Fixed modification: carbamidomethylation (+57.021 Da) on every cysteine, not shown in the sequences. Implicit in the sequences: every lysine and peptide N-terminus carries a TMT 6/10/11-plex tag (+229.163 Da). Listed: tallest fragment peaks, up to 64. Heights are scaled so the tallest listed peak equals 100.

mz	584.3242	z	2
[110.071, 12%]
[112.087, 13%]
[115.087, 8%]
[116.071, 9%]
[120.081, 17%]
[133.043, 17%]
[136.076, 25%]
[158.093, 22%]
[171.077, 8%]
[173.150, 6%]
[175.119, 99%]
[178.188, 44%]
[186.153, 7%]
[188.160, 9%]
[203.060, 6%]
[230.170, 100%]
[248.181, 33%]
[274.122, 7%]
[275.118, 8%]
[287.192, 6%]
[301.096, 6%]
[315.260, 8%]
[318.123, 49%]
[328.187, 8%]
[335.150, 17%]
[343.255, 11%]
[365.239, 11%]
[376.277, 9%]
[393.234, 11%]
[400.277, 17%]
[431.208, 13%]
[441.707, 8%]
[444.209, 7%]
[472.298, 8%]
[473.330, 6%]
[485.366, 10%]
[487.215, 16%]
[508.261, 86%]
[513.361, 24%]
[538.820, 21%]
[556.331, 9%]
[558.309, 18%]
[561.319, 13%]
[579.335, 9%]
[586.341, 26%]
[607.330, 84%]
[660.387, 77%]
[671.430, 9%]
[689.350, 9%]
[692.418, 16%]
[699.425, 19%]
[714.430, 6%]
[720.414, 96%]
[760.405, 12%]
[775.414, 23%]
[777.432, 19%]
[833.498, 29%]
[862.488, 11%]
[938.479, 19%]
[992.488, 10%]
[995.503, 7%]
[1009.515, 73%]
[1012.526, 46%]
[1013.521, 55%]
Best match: YDVLICR (confidence 99%)
Molecular formula: C49[13C]4H87N12[15N]O14S | Calculated monoisotopic mass: 1166.6321 Da | Bonds covered: 6 of 6 | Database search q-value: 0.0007 | Measured neutral mass: 1166.634 Da
Annotation:
R-NH3 immonium 112.087
C(cam) immonium 133.043
Y immonium 136.076
y1-NH3 158.093
y1 175.119
intact tag 230.170
IC internal 274.122
y2-NH3 318.123
DVL internal 328.187
y2 335.150
a1 365.239
b1 393.234
y3-NH3 431.208
b2 508.261
y4 561.319
a3 579.335
b3 607.330
y5 660.387
a4 692.418
b4 720.414
y6 775.414
b5 833.498

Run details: Sampled organism(s): Homo sapiens. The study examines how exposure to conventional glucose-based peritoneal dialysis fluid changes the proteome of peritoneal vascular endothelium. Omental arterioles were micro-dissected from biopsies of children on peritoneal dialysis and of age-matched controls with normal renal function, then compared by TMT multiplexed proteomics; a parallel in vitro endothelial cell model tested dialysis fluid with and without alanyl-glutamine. Micro-dissected arteriolar rings lysed in urea/thiourea/CHAPS buffer, FASP tryptic digestion, TMT 10-plex labelling, pooled, high-pH reverse-phase offline fractionation, low-pH nano-LC-MS/MS with data-dependent top-15 HCD on Orbitrap. Proteins were proteolysed with trypsin. MS/MS on Q Exactive, fragmentation by HCD.